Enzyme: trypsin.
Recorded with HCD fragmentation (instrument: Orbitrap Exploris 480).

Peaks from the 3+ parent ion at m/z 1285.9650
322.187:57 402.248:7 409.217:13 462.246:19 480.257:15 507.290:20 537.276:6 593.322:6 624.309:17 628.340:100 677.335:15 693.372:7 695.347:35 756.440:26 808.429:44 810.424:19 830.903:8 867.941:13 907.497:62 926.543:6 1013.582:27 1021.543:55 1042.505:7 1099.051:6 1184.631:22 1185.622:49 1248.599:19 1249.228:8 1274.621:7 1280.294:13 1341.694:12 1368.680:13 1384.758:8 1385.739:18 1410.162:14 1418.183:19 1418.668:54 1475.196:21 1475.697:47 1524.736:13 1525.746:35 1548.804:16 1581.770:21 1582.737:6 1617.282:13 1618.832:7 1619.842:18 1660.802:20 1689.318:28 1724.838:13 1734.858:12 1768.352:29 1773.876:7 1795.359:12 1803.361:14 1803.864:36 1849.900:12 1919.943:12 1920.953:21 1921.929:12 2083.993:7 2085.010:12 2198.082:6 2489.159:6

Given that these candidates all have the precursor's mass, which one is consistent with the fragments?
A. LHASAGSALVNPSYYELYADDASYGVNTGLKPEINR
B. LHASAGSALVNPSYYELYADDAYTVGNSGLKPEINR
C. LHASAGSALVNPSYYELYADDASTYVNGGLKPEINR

LHASAGSALVNPSYYELYADDAYTVGNSGLKPEINR, choice B. Matches (b and y ions) = 23 for A, 27 for B and 23 for C.

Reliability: confident
Assigned peaks:
628.340,y5
907.497,b10
322.187,b3
1021.543,b11
1475.697,y26++ isotope
808.429,b9
1803.864,y34++ isotope
695.347,b8
1013.582,y9
756.440,y6
1184.631,y11
1920.953,y18 isotope
1475.196,y26++
507.290,y9++
1660.802,b16
1418.183,y25++
462.246,b5-H2O
624.309,b7
480.257,b5
677.335,b8-H2O
1803.361,y34++
1368.680,b14
409.217,b4
1524.736,y27++
1280.294,p-NH3+++
1919.943,y18
830.903,b16++
1384.758,y13
1618.832,y15
402.248,y3
1773.876,b17
926.543,y8
537.276,b6